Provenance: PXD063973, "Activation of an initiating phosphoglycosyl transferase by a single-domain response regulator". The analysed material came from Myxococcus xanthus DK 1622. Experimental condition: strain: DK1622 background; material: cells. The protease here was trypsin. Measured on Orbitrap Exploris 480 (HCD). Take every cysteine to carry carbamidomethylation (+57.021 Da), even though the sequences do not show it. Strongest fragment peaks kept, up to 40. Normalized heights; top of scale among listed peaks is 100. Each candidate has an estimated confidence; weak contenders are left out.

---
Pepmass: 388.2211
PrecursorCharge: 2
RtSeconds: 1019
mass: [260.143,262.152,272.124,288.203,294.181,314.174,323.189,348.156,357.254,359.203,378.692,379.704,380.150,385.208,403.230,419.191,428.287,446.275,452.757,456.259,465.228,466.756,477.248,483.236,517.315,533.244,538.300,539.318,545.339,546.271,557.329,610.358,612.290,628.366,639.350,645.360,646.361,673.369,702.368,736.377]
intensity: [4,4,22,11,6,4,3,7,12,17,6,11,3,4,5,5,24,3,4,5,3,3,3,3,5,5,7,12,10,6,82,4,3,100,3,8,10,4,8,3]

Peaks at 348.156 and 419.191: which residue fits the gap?
A gap of 71.035 fits alanine (A), residue mass 71.037.

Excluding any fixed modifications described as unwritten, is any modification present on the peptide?
None to report.

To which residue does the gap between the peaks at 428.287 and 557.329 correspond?
The residue matching the gap of 129.042 is glutamate (E), residue mass 129.043.

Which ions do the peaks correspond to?
428.287 is y4, 557.329 is y5, 628.366 is y6, 348.156 is b3, 419.191 is b4, 539.318 is y5-H2O, 610.358 is y6-H2O, 379.704 is precursor-NH3^2, 272.124 is internal-AEA, 385.208 is internal-AEAL

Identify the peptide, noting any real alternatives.
FAEALPK [0.99]

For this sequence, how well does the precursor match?
We calculate m/z 388.2211, so the error is +0.1 ppm.